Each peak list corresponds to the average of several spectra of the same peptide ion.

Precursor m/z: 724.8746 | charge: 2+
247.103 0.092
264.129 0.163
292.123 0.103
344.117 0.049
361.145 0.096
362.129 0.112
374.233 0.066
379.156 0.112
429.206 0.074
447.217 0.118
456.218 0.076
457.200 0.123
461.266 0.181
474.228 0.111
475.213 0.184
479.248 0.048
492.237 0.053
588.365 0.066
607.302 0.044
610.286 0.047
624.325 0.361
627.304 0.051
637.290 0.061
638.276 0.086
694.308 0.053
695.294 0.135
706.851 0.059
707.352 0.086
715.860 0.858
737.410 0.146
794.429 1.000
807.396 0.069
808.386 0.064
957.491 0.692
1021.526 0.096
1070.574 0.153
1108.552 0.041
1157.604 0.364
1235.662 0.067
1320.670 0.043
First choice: QYSLYGLYSNLK (99%)
Modified residues: none | Theoretical neutral mass: 1447.7347 Da
Labelled peaks: a2 (264.13), b2 (292.12), b3-H2O (361.15), b3-NH3 (362.13), y3 (374.23), b3 (379.16), y4 (461.27), b4-H2O (474.23), b4-NH3 (475.21), y8++ (479.25), b4 (492.24), y5-NH3 (607.30), y5 (624.33), b5-H2O (637.29), b5-NH3 (638.28), b6-H2O (694.31), b6-NH3 (695.29), precursor-H2O++ (715.86), y6 (737.41), y7 (794.43), b7-H2O (807.40), b7-NH3 (808.39), y8 (957.49), y9 (1070.57), y10 (1157.60), y11 (1320.67)

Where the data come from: Species sampled: Zea mays. MS/MS fragmentation: CID.